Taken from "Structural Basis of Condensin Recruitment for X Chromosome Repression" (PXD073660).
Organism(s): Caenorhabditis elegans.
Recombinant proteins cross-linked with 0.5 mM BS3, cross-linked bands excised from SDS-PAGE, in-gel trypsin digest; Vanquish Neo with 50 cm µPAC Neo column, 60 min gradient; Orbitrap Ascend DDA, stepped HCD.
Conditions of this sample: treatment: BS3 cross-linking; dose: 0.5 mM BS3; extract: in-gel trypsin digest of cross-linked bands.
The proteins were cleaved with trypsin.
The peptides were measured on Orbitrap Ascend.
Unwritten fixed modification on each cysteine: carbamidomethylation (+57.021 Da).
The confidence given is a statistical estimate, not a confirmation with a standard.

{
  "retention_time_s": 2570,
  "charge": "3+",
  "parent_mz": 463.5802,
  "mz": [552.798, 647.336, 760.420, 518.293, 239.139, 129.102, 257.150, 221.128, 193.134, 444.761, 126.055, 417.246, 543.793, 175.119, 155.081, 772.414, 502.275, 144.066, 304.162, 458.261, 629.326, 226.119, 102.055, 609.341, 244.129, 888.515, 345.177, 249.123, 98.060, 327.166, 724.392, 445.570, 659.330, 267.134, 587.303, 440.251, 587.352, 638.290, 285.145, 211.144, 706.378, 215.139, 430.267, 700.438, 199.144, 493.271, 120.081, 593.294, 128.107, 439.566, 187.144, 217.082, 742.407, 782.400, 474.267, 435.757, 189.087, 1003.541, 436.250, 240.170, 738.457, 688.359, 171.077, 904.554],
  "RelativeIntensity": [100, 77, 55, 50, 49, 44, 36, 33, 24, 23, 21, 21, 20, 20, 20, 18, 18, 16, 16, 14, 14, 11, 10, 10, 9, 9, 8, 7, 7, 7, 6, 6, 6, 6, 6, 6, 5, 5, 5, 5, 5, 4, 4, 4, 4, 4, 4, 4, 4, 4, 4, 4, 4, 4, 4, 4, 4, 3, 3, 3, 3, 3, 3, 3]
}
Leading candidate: [Acetyl]-ELTDKIETLER (moderate, 80%) or something else (very low, 20%)
Matched peaks: [(552.80, "y9^2"), (647.34, "y5"), (760.42, "y6"), (518.29, "y4"), (257.15, "a2"), (444.76, "y7^2"), (417.25, "y3"), (543.79, "y9-18^2"), (175.12, "y1"), (502.28, "y8^2"), (144.07, "a1"), (304.16, "y2"), (458.26, "int(LTDK)"), (102.06, "imm E"), (609.34, "y10^2"), (244.13, "int(DK)"), (888.52, "y7"), (345.18, "int(TDK)"), (327.17, "int(TDK-18)"), (724.39, "b6-18"), (267.13, "b2-18"), (285.15, "b2"), (215.14, "int(LT)"), (493.27, "y8-18^2"), (187.14, "int(LT-28)"), (217.08, "int(TD)"), (435.76, "y7-18^2"), (189.09, "int(TD-28)"), (1003.54, "y8"), (436.25, "y7-17^2")]